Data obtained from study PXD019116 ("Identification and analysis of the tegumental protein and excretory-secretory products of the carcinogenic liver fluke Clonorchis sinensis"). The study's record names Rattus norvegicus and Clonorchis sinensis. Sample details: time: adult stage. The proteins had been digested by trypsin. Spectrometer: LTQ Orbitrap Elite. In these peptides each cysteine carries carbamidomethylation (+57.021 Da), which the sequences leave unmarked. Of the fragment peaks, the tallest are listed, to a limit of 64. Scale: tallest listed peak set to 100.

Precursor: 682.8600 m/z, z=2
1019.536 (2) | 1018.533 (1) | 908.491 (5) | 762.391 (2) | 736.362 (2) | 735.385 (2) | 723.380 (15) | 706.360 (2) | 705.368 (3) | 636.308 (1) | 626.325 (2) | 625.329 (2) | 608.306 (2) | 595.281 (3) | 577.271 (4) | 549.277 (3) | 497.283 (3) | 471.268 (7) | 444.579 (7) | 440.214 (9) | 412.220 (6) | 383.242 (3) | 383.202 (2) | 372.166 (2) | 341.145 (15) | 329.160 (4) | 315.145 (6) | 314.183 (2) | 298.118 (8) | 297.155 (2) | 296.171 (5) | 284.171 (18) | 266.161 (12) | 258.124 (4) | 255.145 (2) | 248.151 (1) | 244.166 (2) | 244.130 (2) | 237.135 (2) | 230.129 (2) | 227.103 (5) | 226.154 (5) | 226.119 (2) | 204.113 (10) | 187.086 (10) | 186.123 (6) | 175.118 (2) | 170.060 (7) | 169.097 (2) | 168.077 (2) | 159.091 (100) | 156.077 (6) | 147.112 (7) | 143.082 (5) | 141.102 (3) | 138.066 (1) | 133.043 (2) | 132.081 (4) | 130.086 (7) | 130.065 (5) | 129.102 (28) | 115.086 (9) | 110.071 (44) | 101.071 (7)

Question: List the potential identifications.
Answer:
- AAWQGKPENVHK (0.99)

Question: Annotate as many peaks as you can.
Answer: 147.112 -> y1; 284.171 -> y2; 383.242 -> y3; 497.283 -> y4; 626.325 -> y5; 723.380 -> y6; 908.491 -> y8; 143.082 -> b2; 329.160 -> b3; 129.102 -> y1-H2O; 130.086 -> y1-NH3; 266.161 -> y2-H2O; 705.368 -> y6-H2O; 1018.533 -> y9-H2O; 115.086 -> a2; 186.123 -> internal GK; 226.154 -> internal KP; 227.103 -> internal PE; 230.129 -> internal AW-CO; 237.135 -> internal VH; 258.124 -> internal AW; 314.183 -> internal QGK; 315.145 -> internal WQ; 341.145 -> internal PEN; 372.166 -> internal WQG; 412.220 -> internal GKPE; 440.214 -> internal PENV; 577.271 -> internal PENVH; 101.071 -> Q immonium; 110.071 -> H immonium; 159.091 -> W immonium

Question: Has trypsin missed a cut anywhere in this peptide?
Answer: No site was missed.

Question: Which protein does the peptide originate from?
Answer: Fructose-bisphosphate aldolase (CSKR_113606, A0A8T1MDJ1, Clonorchis sinensis), residues 311 to 322.

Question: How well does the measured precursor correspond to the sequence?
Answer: The mass error is +4.2 ppm, as the calculated m/z is 682.8571.

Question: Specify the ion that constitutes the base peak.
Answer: The identity of the m/z 159.091 peak is W immonium: the immonium ion of tryptophan.